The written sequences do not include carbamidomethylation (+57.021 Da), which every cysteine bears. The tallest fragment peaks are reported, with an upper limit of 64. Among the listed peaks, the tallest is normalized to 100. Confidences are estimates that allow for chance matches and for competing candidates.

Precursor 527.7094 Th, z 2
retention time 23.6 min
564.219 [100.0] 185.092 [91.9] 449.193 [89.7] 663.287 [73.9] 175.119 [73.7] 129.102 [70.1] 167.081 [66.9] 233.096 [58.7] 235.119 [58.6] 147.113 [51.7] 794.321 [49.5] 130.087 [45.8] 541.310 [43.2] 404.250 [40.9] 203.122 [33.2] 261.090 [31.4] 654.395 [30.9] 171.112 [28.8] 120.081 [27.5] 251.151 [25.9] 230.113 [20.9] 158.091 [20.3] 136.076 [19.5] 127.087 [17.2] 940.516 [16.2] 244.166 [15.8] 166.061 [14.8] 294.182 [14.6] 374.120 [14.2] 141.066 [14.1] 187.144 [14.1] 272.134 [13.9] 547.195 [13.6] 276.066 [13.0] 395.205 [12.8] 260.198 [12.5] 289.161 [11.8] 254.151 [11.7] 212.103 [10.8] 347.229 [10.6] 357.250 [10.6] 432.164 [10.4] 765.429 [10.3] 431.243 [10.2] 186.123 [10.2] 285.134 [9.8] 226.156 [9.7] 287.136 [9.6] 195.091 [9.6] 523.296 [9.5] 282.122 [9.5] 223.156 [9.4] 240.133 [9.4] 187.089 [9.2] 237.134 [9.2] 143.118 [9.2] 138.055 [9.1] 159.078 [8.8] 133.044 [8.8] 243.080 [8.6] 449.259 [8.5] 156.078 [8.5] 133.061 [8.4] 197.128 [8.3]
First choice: EMMVDCNR - 99%
Chemical formula: C39H67N13O15S3 | Calculated monoisotopic mass: 1053.4042 Da | From protein: Ecotin (eco, B4F0H3) | Location: 63-70 | Organism: Proteus mirabilis | Observed mass: 1053.404 Da | Order not fixed by the main ion series: E1-M2
Peaks accounted for: 133.04 = immonium C(cam) | 158.09 = y1-NH3 | 175.12 = y1 | 233.10 = a2 | 243.08 = b2-H2O | 261.09 = b2 | 272.13 = y2-NH3 | 289.16 = y2 | 374.12 = b3-H2O | 432.16 = y3-NH3 | 449.19 = y3 | 547.20 = y4-NH3 | 564.22 = y4 | 663.29 = y5 | 794.32 = y6
Likely co-fragmented peptide: LGTQLHGSLK [z=2] - 147.11 = y1 | 171.11 = b2 | 260.20 = y2 | 347.23 = y3 | 404.25 = y4 | 541.31 = y5 | 654.40 = y6 | 940.52 = y9

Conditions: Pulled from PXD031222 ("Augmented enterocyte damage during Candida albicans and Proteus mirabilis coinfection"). Species in the dataset: Candida albicans and Proteus mirabilis HI4320. Sample conditions: strain: HI4320; medium: KBM cell culture medium; treatment: none (unconditioned medium); time: 5 h. Digest: trypsin. Mass spectrometer: Q Exactive HF.